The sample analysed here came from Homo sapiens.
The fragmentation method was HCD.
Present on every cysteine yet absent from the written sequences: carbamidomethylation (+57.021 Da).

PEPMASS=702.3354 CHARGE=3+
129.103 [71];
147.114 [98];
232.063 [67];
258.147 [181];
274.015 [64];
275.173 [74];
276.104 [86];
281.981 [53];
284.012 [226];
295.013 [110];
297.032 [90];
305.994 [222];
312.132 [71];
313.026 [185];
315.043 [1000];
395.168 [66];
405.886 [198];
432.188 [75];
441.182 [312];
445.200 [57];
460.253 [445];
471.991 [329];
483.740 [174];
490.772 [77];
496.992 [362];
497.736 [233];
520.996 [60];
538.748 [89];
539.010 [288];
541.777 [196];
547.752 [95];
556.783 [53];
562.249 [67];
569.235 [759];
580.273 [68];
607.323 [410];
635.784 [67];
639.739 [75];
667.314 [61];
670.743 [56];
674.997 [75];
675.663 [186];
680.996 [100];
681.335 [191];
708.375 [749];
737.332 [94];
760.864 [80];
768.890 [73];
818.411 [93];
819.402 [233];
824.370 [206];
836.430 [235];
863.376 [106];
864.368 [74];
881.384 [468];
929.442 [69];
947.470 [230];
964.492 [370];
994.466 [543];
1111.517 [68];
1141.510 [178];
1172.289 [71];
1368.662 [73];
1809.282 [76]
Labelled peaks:
147.114,y1
275.173,y2
460.253,y4
607.323,y5
708.375,y6
836.430,y7
964.492,y8
1111.517,y9
1368.662,y12
768.890,y14^2+
312.132,b3
441.182,b4
569.235,b5
737.332,b7
824.370,b8
881.384,b9
994.466,b10
497.736,b10^2+
1141.510,b11
129.103,y1-H2O
258.147,y2-NH3
818.411,y7-H2O
819.402,y7-NH3
947.470,y8-NH3
547.752,y9-NH3^2+
863.376,b9-H2O
432.188,b9-H2O^2+
562.249,b11-H2O^2+
680.996,prec-CH4SO^3+
276.104,int(M[Oxidation]Q)
395.168,int(HEQ)
681.335,prec-CH4SO^3+ iso1
ID: SSHEQPASGLM[Oxidation]QQTFGQQK, 0.99
Modified residues: oxidation on M11
Formula: C87H137N27O32S
Precursor error: +9.5 ppm
Explained intensity: 59%
Cleavages seen: 14 of 18
Protein match: Enhancer of filamentation 1 (NEDD9, Q14511)
Residues: 72-90
Protein's organism: Homo sapiens
Measured neutral mass: 2103.984 Da
Order taken from the database: S1-H3, P6-A7, G16-Q17